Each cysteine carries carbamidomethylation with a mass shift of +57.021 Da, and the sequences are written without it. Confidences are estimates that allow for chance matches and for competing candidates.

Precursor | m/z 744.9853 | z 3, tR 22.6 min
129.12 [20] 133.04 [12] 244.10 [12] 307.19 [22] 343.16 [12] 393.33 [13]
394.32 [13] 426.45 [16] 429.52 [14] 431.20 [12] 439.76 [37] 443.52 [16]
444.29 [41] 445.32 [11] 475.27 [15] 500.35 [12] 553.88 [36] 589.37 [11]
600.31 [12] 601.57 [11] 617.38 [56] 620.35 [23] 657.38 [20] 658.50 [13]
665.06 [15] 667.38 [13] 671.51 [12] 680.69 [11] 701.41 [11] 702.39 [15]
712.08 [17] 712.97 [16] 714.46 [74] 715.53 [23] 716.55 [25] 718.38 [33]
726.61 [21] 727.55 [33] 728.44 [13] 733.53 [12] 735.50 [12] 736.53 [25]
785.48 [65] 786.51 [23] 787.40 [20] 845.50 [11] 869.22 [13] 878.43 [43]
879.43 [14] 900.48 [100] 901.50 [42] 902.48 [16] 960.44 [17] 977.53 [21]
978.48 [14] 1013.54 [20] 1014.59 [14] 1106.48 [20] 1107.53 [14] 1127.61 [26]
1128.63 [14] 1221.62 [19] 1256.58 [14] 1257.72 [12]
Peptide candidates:
1. CDKNAECVENLDAGGGVHCK (prob. 0.99)
Mods: only the fixed ones
Calculated monoisotopic mass: 2231.9358 Da
Error: -0.8 ppm
Explained intensity: 60%
Cleavages seen: 13 of 19
Precursor neutral mass: 2231.934 Da
Residues the ladder does not order: C1-A5, G16-V17, C19-K20
Ions assigned: 133.04: a1; 307.19: y2; 393.33: y8 2+; 439.76: b7 2+; 444.29: y3; 445.32: y3 isotope; 553.88: b9 2+; 589.37: b5; 600.31: y5; 657.38: y6; 667.38: b11 2+; 714.46: y7; 715.53: y7 isotope; 718.38: b6; 785.48: y8; 786.51: y8 isotope; 878.43: b7; 879.43: b7 isotope; 900.48: y9; 901.50: y9 isotope; 960.44: b8-NH3; 977.53: b8; 978.48: b8 isotope; 1013.54: y10; 1014.59: y10 isotope; 1106.48: b9; 1107.53: b9 isotope; 1127.61: y11; 1128.63: y11 isotope; 1256.58: y12; 1257.72: y12 isotope

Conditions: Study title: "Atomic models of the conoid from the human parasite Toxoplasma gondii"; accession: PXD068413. The sample material stems from Toxoplasma gondii. Protease: trypsin. Measured on Orbitrap Eclipse. MS2 resolution: low (0.5 m/z tolerance).